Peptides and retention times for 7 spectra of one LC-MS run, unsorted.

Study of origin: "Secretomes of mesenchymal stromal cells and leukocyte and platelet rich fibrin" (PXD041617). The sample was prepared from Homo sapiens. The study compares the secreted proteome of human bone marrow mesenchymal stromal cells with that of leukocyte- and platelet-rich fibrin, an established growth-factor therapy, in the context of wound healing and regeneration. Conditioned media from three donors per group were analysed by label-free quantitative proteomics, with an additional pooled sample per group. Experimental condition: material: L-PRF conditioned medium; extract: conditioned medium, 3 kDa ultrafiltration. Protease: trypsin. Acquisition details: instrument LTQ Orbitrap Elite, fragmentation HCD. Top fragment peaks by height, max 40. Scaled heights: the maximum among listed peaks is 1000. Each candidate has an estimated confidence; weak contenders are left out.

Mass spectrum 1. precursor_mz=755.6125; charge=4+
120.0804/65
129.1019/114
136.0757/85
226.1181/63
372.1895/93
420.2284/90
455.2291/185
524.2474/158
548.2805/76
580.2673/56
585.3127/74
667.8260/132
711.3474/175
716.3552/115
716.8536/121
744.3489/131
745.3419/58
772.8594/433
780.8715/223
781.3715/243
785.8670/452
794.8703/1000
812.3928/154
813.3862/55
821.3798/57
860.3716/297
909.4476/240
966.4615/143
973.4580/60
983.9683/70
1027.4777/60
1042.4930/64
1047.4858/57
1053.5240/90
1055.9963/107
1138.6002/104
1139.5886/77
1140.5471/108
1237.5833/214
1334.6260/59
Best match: RWELC(+57.02)DIPRC(+57.02)TTPPPSSGPTYQC(+57.02)LK
Match confidence: 0.99
Alternative assignments: n/a
Fragment ions:
120.0804/65 "?"
129.1019/114 "y1-H2O"
136.0757/85 "Imm-Y"
226.1181/63 "?"
372.1895/93 "?"
420.2284/90 "y3"
455.2291/185 "y7++"
524.2474/158 "?"
548.2805/76 "y4"
580.2673/56 "?"
585.3127/74 "b4"
667.8260/132 "y12++"
711.3474/175 "y5"
716.3552/115 "y13++"
716.8536/121 "y13++ iso1"
744.3489/131 "b11++"
745.3419/58 "b5"
772.8594/433 "?"
780.8715/223 "?"
781.3715/243 "?"
785.8670/452 "b12-H2O++"
794.8703/1000 "b12++"
812.3928/154 "y6"
813.3862/55 "?"
821.3798/57 "?"
860.3716/297 "b6"
909.4476/240 "y7"
966.4615/143 "y8"
973.4580/60 "b7"
983.9683/70 "b16++"
1027.4777/60 "b17++"
1042.4930/64 "?"
1047.4858/57 "b18-NH3++"
1053.5240/90 "?"
1055.9963/107 "b18++"
1138.6002/104 "?"
1139.5886/77 "?"
1140.5471/108 "y10"
1237.5833/214 "y11"
1334.6260/59 "y12"
RT (min): 76.5

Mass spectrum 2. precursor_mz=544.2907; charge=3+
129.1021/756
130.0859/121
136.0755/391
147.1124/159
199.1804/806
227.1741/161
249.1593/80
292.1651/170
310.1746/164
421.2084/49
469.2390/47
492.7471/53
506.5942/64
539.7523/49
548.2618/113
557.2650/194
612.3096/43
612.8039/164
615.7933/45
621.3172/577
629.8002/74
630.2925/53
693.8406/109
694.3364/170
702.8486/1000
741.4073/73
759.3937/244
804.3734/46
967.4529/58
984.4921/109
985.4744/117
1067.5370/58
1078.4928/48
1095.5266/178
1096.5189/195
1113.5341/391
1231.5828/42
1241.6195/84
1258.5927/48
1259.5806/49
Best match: IIYKENERFQYK
Match confidence: 0.99
Alternative assignments: n/a
Fragment ions:
129.1021/756 "y1-H2O"
130.0859/121 "y1-NH3"
136.0755/391 "Imm-Y"
147.1124/159 "y1"
199.1804/806 "a2"
227.1741/161 "b2"
249.1593/80 "?"
292.1651/170 "y2-H2O"
310.1746/164 "y2"
421.2084/49 "y3-NH3"
469.2390/47 "?"
492.7471/53 "y7++"
506.5942/64 "y11+++"
539.7523/49 "?"
548.2618/113 "y8-H2O++"
557.2650/194 "y8++"
612.3096/43 "y9-H2O++"
612.8039/164 "y9-NH3++"
615.7933/45 "?"
621.3172/577 "y9++"
629.8002/74 "?"
630.2925/53 "?"
693.8406/109 "y10-H2O++"
694.3364/170 "y10-NH3++"
702.8486/1000 "y10++"
741.4073/73 "y5"
759.3937/244 "y11++"
804.3734/46 "?"
967.4529/58 "y7-NH3"
984.4921/109 "y7"
985.4744/117 "?"
1067.5370/58 "?"
1078.4928/48 "?"
1095.5266/178 "y8-H2O"
1096.5189/195 "y8-NH3"
1113.5341/391 "y8"
1231.5828/42 "?"
1241.6195/84 "y9"
1258.5927/48 "?"
1259.5806/49 "?"
RT (min): 29.3

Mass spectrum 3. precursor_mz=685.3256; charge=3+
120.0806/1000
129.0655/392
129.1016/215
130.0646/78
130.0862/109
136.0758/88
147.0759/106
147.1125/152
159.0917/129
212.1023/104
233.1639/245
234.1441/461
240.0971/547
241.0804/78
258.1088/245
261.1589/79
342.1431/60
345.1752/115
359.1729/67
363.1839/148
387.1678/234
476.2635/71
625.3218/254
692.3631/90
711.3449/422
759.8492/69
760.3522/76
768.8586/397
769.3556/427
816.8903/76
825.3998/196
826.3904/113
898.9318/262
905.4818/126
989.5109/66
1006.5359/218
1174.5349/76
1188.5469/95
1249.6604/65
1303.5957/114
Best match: EQFLDGDGWTSRWIESK
Match confidence: 0.99
Alternative assignments: n/a
Fragment ions:
120.0806/1000 "Imm-F"
129.0655/392 "?"
129.1016/215 "y1-H2O"
130.0646/78 "?"
130.0862/109 "y1-NH3"
136.0758/88 "?"
147.0759/106 "?"
147.1125/152 "y1"
159.0917/129 "Imm-W"
212.1023/104 "?"
233.1639/245 "FL-CO internal"
234.1441/461 "y2"
240.0971/547 "b2-H2O"
241.0804/78 "b2-NH3"
258.1088/245 "b2"
261.1589/79 "FL internal"
342.1431/60 "?"
345.1752/115 "y3-H2O"
359.1729/67 "?"
363.1839/148 "y3"
387.1678/234 "b3-H2O"
476.2635/71 "y4"
625.3218/254 "y10++"
692.3631/90 "?"
711.3449/422 "y12++"
759.8492/69 "y13-H2O++"
760.3522/76 "y13-NH3++"
768.8586/397 "y13++"
769.3556/427 "y13++ iso1"
816.8903/76 "y14-NH3++"
825.3998/196 "y14++"
826.3904/113 "?"
898.9318/262 "y15++"
905.4818/126 "y7"
989.5109/66 "y8-NH3"
1006.5359/218 "y8"
1174.5349/76 "?"
1188.5469/95 "?"
1249.6604/65 "?"
1303.5957/114 "?"
RT (min): 105.6

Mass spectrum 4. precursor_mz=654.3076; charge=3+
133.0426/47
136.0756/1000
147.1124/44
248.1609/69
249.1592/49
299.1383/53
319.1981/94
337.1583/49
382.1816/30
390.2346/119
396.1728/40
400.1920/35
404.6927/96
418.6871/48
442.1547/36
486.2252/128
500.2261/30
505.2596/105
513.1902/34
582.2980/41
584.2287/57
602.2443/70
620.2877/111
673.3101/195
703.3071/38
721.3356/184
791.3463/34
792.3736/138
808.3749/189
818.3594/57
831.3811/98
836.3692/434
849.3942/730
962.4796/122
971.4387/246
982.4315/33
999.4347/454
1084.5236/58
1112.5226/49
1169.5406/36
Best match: ENRLC(+57.02)YYIGATDDAATK
Match confidence: 0.99
Alternative assignments: n/a
Fragment ions:
133.0426/47 "Imm-C(cam)"
136.0756/1000 "Imm-Y"
147.1124/44 "y1"
248.1609/69 "y2"
249.1592/49 "?"
299.1383/53 "?"
319.1981/94 "y3"
337.1583/49 "b5++"
382.1816/30 "b3-H2O"
390.2346/119 "y4"
396.1728/40 "?"
400.1920/35 "b3"
404.6927/96 "?"
418.6871/48 "b6++"
442.1547/36 "?"
486.2252/128 "?"
500.2261/30 "b7++"
505.2596/105 "y5"
513.1902/34 "?"
582.2980/41 "?"
584.2287/57 "?"
602.2443/70 "?"
620.2877/111 "y6"
673.3101/195 "b5"
703.3071/38 "?"
721.3356/184 "y7"
791.3463/34 "?"
792.3736/138 "y8"
808.3749/189 "a6"
818.3594/57 "b6-H2O"
831.3811/98 "y9-H2O"
836.3692/434 "b6"
849.3942/730 "y9"
962.4796/122 "y10"
971.4387/246 "a7"
982.4315/33 "?"
999.4347/454 "b7"
1084.5236/58 "a8"
1112.5226/49 "b8"
1169.5406/36 "b9"
RT (min): 58.7

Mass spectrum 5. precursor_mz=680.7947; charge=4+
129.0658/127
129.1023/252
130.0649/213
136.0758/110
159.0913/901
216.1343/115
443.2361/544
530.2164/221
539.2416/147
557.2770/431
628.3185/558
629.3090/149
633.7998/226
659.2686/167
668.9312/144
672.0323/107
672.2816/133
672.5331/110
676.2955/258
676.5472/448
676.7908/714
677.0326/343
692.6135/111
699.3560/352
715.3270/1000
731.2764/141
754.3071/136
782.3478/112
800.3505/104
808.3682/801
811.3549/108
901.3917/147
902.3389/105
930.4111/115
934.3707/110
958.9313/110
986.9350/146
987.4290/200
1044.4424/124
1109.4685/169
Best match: QC(+57.02)SKEDGGGWWYNRC(+57.02)HAANPNGR
Match confidence: 0.99
Alternative assignments: n/a
Fragment ions:
129.0658/127 "?"
129.1023/252 "?"
130.0649/213 "?"
136.0758/110 "Imm-Y"
159.0913/901 "Imm-W"
216.1343/115 "SK internal"
443.2361/544 "y4"
530.2164/221 "?"
539.2416/147 "y13+++"
557.2770/431 "y5"
628.3185/558 "y6"
629.3090/149 "?"
633.7998/226 "y11++"
659.2686/167 "?"
668.9312/144 "?"
672.0323/107 "?"
672.2816/133 "?"
672.5331/110 "?"
676.2955/258 "precursor-H2O++++"
676.5472/448 "precursor-NH3++++"
676.7908/714 "?"
677.0326/343 "?"
692.6135/111 "?"
699.3560/352 "y7"
715.3270/1000 "y12++"
731.2764/141 "b6-NH3"
754.3071/136 "?"
782.3478/112 "y20+++"
800.3505/104 "?"
808.3682/801 "y13++"
811.3549/108 "y21+++"
901.3917/147 "y14++"
902.3389/105 "b9-NH3"
930.4111/115 "?"
934.3707/110 "b15-NH3++"
958.9313/110 "?"
986.9350/146 "y17++"
987.4290/200 "y17++ iso1"
1044.4424/124 "y18++"
1109.4685/169 "?"
RT (min): 28.7

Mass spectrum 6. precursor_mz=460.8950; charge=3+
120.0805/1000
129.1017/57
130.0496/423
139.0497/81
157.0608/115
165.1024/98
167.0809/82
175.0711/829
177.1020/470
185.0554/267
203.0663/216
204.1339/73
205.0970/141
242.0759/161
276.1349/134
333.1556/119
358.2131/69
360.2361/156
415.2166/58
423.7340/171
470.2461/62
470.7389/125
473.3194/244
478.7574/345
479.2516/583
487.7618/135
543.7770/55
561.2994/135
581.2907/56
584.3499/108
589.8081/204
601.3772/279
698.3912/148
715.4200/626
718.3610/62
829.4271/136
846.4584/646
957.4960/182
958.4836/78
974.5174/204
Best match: DSGFQMNQLRGK
Match confidence: 0.99
Alternative assignments: n/a
Fragment ions:
120.0805/1000 "Imm-F"
129.1017/57 "y1-H2O"
130.0496/423 "?"
139.0497/81 "?"
157.0608/115 "?"
165.1024/98 "?"
167.0809/82 "?"
175.0711/829 "a2"
177.1020/470 "GF-CO internal"
185.0554/267 "b2-H2O"
203.0663/216 "b2"
204.1339/73 "y2"
205.0970/141 "GF internal"
242.0759/161 "b3-H2O"
276.1349/134 "FQ internal"
333.1556/119 "GFQ internal"
358.2131/69 "y6++"
360.2361/156 "y3"
415.2166/58 "y7-NH3++"
423.7340/171 "y7++"
470.2461/62 "?"
470.7389/125 "?"
473.3194/244 "y4"
478.7574/345 "?"
479.2516/583 "y8-NH3++"
487.7618/135 "y8++"
543.7770/55 "?"
561.2994/135 "y9++"
581.2907/56 "y10-NH3++"
584.3499/108 "y5-NH3"
589.8081/204 "y10++"
601.3772/279 "y5"
698.3912/148 "y6-NH3"
715.4200/626 "y6"
718.3610/62 "?"
829.4271/136 "y7-NH3"
846.4584/646 "y7"
957.4960/182 "y8-NH3"
958.4836/78 "?"
974.5174/204 "y8"
RT (min): 37.4

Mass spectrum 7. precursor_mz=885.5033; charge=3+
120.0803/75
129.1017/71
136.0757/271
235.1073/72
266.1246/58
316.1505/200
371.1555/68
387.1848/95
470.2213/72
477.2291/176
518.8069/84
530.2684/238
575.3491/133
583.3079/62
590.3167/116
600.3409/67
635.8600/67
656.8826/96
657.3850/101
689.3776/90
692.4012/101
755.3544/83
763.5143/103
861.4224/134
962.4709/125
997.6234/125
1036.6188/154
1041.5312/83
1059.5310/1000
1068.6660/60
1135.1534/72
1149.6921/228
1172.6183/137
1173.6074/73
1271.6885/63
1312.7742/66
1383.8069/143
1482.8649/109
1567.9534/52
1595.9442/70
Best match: SDIAPVARLLIYAVLPTGDVIGDSAK
Match confidence: 0.99
Alternative assignments: n/a
Fragment ions:
120.0803/75 "?"
129.1017/71 "y1-H2O"
136.0757/271 "Imm-Y"
235.1073/72 "YA internal"
266.1246/58 "?"
316.1505/200 "b3"
371.1555/68 "PTGD internal"
387.1848/95 "b4"
470.2213/72 "PTGDV internal"
477.2291/176 "y5"
518.8069/84 "b10++"
530.2684/238 "y11++"
575.3491/133 "b11++"
583.3079/62 "b6"
590.3167/116 "y6"
600.3409/67 "?"
635.8600/67 "?"
656.8826/96 "b12++"
657.3850/101 "b12++ iso1"
689.3776/90 "y7"
692.4012/101 "b13++"
755.3544/83 "?"
763.5143/103 "?"
861.4224/134 "y9"
962.4709/125 "y10"
997.6234/125 "?"
1036.6188/154 "b10"
1041.5312/83 "y11-H2O"
1059.5310/1000 "y11"
1068.6660/60 "?"
1135.1534/72 "?"
1149.6921/228 "b11"
1172.6183/137 "y12"
1173.6074/73 "?"
1271.6885/63 "y13"
1312.7742/66 "b12"
1383.8069/143 "b13"
1482.8649/109 "b14"
1567.9534/52 "a15"
1595.9442/70 "b15"
RT (min): 159.0